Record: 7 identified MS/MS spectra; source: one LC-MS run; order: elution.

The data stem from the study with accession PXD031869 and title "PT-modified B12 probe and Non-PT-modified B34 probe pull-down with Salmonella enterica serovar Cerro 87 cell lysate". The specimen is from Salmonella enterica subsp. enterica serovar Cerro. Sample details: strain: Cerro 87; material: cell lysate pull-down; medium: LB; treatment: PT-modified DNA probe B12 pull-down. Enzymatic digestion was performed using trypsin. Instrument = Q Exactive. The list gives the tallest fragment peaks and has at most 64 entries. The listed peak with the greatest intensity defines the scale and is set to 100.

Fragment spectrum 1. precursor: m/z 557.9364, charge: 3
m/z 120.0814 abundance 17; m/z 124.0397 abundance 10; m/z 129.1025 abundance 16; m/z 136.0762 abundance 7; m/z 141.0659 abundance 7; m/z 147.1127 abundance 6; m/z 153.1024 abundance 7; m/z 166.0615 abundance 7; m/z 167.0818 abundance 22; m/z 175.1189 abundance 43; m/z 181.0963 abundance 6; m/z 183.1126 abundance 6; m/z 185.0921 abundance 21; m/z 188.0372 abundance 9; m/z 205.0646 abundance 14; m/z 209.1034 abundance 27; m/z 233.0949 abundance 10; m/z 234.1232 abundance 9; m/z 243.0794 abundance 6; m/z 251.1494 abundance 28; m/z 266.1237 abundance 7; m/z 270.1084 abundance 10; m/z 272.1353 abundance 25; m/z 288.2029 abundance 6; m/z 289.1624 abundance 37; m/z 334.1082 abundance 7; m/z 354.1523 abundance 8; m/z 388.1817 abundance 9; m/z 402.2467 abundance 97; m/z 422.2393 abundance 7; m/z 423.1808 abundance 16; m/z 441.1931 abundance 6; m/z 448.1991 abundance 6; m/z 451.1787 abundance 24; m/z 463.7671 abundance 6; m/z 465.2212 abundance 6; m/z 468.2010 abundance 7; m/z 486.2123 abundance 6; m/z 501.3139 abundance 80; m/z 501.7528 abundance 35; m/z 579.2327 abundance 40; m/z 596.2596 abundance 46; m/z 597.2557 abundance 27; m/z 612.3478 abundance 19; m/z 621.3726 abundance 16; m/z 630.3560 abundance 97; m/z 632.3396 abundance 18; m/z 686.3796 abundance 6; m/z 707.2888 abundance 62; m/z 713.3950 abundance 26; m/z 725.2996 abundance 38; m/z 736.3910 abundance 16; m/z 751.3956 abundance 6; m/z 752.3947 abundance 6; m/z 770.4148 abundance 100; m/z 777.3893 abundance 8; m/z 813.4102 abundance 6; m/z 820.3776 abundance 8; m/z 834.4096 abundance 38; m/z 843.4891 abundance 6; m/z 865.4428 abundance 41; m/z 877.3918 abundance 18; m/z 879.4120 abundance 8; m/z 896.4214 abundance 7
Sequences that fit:
  EMAHQQIGM(+15.99)EVLNR [very strong, 99%]
Mods: oxidation on M9
Fragment assignments: y1 at 175.1189 | internal GM(+15.99) at 205.0646 | internal AH at 209.1034 | a2 at 233.0949 | b2-H2O at 243.0794 | internal HQ at 266.1237 | y2-NH3 at 272.1353 | y2 at 289.1624 | internal GM(+15.99)E at 334.1082 | b6-H2O 2+ at 354.1523 | y3 at 402.2467 | b4-H2O at 451.1787 | internal AHQQ at 465.2212 | internal MAHQ at 468.2010 | y4 at 501.3139 | b5-H2O at 579.2327 | b5 at 597.2557 | y5-H2O at 612.3478 | y5 at 630.3560 | b6-H2O at 707.2888 | y6-CH4SO at 713.3950 | b6 at 725.2996 | y7-CH4SO at 770.4148 | y6 at 777.3893 | b7-H2O at 820.3776 | y7 at 834.4096 | b8-H2O at 877.3918

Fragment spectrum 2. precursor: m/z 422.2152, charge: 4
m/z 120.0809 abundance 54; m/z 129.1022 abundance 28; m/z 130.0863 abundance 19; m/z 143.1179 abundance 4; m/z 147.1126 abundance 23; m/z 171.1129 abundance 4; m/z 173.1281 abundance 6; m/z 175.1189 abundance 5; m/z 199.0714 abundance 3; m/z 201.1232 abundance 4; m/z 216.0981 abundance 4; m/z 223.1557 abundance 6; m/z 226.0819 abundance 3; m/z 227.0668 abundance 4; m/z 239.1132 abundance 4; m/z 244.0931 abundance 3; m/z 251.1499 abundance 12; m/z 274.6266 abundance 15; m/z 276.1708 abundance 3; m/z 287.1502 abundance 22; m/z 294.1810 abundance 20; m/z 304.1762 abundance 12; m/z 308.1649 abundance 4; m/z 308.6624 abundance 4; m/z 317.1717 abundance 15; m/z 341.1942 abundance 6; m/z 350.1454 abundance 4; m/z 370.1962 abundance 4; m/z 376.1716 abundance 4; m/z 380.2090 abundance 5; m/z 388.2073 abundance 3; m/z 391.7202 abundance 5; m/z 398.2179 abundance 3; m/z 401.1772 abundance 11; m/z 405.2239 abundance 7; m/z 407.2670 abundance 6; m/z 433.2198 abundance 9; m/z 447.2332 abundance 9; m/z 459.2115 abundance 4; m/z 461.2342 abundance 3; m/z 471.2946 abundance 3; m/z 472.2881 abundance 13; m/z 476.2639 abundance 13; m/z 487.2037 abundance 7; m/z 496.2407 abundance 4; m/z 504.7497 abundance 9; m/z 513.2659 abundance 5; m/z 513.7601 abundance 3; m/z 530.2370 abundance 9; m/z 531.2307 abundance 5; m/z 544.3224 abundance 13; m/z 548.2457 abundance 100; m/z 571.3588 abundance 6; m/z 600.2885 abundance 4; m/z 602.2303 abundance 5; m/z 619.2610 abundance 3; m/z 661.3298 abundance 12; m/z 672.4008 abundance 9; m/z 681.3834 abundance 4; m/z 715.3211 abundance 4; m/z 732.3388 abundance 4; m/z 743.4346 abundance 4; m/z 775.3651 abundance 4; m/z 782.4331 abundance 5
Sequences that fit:
  FREDLNETHHLFK [very strong, 99%]
Mods: none
Organism: Salmonella enterica
Fragment assignments: immonium F at 120.0809 | y1-H2O at 129.1022 | y1-NH3 at 130.0863 | y1 at 147.1126 | internal NE-CO at 216.0981 | internal HL-CO at 223.1557 | internal NE-H2O at 226.0819 | internal TH at 239.1132 | internal NE at 244.0931 | internal HL at 251.1499 | b4 2+ at 274.6266 | y2-H2O at 276.1708 | b2-NH3 at 287.1502 | y2 at 294.1810 | b2 at 304.1762 | y5 2+ at 341.1942 | internal THH at 376.1716 | y9 3+ at 380.2090 | internal HHL at 388.2073 | y6 2+ at 391.7202 | internal HLF at 398.2179 | internal RED at 401.1772 | a3 at 405.2239 | y3 at 407.2670 | b3 at 433.2198 | y7-H2O 2+ at 447.2332 | y8-NH3 2+ at 504.7497 | y8 2+ at 513.2659 | b4-H2O at 530.2370 | y4 at 544.3224 | b4 at 548.2457 | b5 at 661.3298 | y5 at 681.3834 | b6 at 775.3651 | y6 at 782.4331

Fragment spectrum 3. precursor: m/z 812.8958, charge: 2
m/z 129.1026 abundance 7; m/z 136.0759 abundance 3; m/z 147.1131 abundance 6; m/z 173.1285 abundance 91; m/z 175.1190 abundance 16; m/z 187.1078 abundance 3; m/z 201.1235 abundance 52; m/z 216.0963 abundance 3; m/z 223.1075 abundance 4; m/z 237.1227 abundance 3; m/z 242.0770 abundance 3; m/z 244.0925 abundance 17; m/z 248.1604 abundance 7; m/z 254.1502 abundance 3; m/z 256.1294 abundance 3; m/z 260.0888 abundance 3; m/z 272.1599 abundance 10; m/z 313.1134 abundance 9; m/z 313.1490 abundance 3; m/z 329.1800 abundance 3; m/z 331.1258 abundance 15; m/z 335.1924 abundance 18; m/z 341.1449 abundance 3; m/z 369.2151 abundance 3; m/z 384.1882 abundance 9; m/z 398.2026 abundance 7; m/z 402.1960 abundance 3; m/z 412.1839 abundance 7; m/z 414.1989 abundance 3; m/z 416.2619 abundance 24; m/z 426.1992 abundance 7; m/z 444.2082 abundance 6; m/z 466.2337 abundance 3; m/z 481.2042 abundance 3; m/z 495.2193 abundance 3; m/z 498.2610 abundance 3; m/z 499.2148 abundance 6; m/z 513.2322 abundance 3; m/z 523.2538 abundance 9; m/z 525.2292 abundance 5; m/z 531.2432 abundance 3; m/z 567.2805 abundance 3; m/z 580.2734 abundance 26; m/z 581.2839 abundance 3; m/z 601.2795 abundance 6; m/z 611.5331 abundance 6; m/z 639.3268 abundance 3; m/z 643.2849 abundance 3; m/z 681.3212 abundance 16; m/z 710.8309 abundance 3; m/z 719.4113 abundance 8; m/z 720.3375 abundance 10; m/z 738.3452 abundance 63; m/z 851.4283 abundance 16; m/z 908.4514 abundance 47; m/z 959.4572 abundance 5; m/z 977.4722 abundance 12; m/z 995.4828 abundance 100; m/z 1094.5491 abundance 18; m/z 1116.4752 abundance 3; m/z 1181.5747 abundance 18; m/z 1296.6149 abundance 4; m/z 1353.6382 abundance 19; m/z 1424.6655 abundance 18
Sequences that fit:
  SIAGDSVSGLGTGGMSTK [very strong, 99%]
Mods: none
Fragment assignments: y1-H2O at 129.1026 | y1 at 147.1131 | a2 at 173.1285 | internal SV at 187.1078 | b2 at 201.1235 | internal GTG at 216.0963 | internal GDS-H2O at 242.0770 | internal AGD at 244.0925 | y2 at 248.1604 | b3-H2O at 254.1502 | internal GDS at 260.0888 | b3 at 272.1599 | b4 at 329.1800 | internal AGDS at 331.1258 | y3 at 335.1924 | b5-H2O at 426.1992 | b5 at 444.2082 | y4 at 466.2337 | b6-H2O at 513.2322 | y5 at 523.2538 | b6 at 531.2432 | y6 at 580.2734 | y7 at 681.3212 | y8-H2O at 720.3375 | y8 at 738.3452 | y9 at 851.4283 | y10 at 908.4514 | y11-H2O at 977.4722 | y11 at 995.4828 | y12 at 1094.5491 | y13 at 1181.5747 | y14 at 1296.6149 | y15 at 1353.6382 | y16 at 1424.6655

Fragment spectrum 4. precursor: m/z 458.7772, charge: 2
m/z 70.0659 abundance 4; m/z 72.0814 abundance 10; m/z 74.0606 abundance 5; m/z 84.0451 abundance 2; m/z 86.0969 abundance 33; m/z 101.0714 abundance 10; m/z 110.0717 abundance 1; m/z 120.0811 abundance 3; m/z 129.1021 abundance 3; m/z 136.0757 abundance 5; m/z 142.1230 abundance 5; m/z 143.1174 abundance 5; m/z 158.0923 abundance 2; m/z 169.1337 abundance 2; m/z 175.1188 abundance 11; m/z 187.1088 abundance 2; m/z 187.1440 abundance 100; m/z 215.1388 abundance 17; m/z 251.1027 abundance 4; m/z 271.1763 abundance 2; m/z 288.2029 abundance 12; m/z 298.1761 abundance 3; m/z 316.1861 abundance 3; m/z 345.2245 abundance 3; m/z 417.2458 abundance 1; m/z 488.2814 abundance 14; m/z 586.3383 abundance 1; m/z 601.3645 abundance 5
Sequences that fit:
  TITIAELR [very strong, 98%]
Mods: none
Fragment assignments: a1 at 74.0606 | immonium E-H2O at 84.0451 | immonium L/I at 86.0969 | y1-NH3 at 158.0923 | y1 at 175.1188 | a2 at 187.1440 | b2 at 215.1388 | y2-NH3 at 271.1763 | y2 at 288.2029 | b3-H2O at 298.1761 | b3 at 316.1861 | y3 at 417.2458 | y4 at 488.2814 | y5 at 601.3645

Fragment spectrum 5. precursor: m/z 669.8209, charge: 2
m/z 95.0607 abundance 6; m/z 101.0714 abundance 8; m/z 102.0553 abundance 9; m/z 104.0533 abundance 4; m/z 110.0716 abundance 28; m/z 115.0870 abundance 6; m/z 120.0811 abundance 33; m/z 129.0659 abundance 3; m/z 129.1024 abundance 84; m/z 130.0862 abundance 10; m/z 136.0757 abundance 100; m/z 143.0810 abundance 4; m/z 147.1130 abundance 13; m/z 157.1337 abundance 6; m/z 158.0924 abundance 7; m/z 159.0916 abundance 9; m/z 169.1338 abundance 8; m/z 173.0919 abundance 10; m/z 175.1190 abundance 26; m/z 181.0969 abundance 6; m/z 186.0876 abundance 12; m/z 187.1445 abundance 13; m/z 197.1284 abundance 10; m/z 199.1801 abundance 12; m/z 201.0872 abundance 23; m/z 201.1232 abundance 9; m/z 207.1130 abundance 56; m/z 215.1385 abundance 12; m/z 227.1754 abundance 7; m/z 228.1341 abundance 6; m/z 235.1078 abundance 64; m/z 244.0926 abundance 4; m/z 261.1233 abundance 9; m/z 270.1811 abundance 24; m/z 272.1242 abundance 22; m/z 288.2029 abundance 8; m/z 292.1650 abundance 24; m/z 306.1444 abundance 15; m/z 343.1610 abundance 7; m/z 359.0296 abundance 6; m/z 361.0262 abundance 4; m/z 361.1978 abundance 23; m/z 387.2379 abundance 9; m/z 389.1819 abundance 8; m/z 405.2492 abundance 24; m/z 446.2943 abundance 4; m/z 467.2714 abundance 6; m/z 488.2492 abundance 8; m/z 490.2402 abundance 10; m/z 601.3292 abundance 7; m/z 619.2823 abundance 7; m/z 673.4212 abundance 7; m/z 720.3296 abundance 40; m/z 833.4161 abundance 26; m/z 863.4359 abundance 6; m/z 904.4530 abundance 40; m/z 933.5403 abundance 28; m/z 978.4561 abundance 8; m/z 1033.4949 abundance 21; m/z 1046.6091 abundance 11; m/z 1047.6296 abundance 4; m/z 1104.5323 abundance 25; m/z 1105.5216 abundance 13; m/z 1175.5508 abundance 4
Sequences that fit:
  YAAEAITEEWR [very strong, 99%]
Mods: none
Fragment assignments: immonium E at 102.0553 | internal AA-CO at 115.0870 | immonium Y at 136.0757 | internal AA at 143.0810 | y1-NH3 at 158.0924 | immonium W at 159.0916 | internal AE-CO at 173.0919 | y1 at 175.1190 | internal IT-CO at 187.1445 | internal IT-H2O at 197.1284 | internal AE at 201.0872 | a2 at 207.1130 | internal IT at 215.1385 | b2 at 235.1078 | internal AAE at 272.1242 | b3 at 306.1444 | internal AAEA at 343.1610 | y2 at 361.1978 | y3 at 490.2402 | y4 at 619.2823 | y5 at 720.3296 | y6 at 833.4161 | y7 at 904.4530 | y8 at 1033.4949 | y9 at 1104.5323

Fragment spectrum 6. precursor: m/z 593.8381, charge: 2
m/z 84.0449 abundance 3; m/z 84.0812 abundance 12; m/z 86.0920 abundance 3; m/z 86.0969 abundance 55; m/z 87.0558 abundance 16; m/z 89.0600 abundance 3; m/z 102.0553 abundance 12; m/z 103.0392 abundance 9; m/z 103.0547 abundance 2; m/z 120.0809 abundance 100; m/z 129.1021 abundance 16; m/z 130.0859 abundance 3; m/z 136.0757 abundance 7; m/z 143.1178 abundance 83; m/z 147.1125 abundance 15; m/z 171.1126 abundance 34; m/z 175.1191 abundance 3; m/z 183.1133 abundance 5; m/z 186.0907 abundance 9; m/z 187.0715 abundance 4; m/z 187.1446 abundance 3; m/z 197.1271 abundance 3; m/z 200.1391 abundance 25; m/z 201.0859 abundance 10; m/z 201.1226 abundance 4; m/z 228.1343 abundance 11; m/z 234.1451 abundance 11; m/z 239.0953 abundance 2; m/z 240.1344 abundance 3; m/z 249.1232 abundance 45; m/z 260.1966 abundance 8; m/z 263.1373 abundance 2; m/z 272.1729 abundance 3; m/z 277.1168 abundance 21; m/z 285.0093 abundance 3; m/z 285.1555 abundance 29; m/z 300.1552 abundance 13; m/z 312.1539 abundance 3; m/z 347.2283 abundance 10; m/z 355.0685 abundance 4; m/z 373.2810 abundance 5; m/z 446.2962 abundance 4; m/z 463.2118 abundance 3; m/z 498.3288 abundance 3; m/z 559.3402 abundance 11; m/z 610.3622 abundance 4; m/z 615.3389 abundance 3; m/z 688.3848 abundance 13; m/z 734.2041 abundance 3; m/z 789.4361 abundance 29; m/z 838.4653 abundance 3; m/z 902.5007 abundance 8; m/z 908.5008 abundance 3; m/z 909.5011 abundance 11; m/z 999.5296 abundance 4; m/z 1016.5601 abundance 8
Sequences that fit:
  GINLTEGELLK [very strong, 99%]
Mods: none
Fragment assignments: immonium E-H2O at 84.0449 | immonium K-NH3 at 84.0812 | immonium L/I at 86.0969 | immonium N at 87.0558 | immonium E at 102.0553 | y1-H2O at 129.1021 | y1-NH3 at 130.0859 | a2 at 143.1178 | y1 at 147.1125 | b2 at 171.1126 | internal EG at 187.0715 | internal IN-CO at 200.1391 | internal IN at 228.1343 | y2 at 260.1966 | b3 at 285.1555 | internal GEL at 300.1552 | y3 at 373.2810 | y5 at 559.3402 | y6 at 688.3848 | y7 at 789.4361 | y9-NH3 at 999.5296 | y9 at 1016.5601

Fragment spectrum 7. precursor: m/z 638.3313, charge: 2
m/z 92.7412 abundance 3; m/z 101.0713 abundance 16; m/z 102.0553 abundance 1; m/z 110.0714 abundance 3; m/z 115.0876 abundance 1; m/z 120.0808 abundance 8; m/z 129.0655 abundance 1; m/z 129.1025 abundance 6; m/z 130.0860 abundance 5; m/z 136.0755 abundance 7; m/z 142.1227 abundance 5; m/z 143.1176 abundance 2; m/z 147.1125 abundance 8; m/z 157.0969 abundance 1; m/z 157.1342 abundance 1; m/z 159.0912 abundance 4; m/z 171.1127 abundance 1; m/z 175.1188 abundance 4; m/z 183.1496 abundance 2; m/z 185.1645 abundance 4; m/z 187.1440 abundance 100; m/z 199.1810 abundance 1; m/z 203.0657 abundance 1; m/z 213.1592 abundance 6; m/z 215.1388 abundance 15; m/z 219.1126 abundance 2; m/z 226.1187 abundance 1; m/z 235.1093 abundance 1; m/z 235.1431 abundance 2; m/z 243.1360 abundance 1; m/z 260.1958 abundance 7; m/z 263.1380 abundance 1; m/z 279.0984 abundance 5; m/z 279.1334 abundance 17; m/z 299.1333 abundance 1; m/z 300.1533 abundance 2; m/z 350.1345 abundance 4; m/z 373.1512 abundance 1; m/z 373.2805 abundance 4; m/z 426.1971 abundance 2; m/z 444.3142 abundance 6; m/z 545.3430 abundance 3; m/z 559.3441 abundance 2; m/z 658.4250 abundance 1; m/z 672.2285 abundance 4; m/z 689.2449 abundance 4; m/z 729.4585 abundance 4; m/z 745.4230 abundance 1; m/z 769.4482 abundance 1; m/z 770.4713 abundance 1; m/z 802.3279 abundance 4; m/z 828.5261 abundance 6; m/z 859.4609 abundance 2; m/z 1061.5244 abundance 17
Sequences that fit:
  TISDNWDAILK [very strong, 99%]
Mods: none
Fragment assignments: y1-H2O at 129.1025 | y1-NH3 at 130.0860 | y1 at 147.1125 | immonium W at 159.0912 | a2 at 187.1440 | internal SD at 203.0657 | b2 at 215.1388 | y2 at 260.1958 | internal DAI at 300.1533 | internal WDA at 373.1512 | y3 at 373.2805 | y4 at 444.3142 | y5 at 559.3441 | y6 at 745.4230 | y7 at 859.4609 | y9 at 1061.5244
Probably co-isolated: YDAVVALGTVIR [z=2] - y1 at 175.1188 | b2 at 279.0984 | b3 at 350.1345 | y5 at 545.3430 | y6 at 658.4250 | y7 at 729.4585 | y8 at 828.5261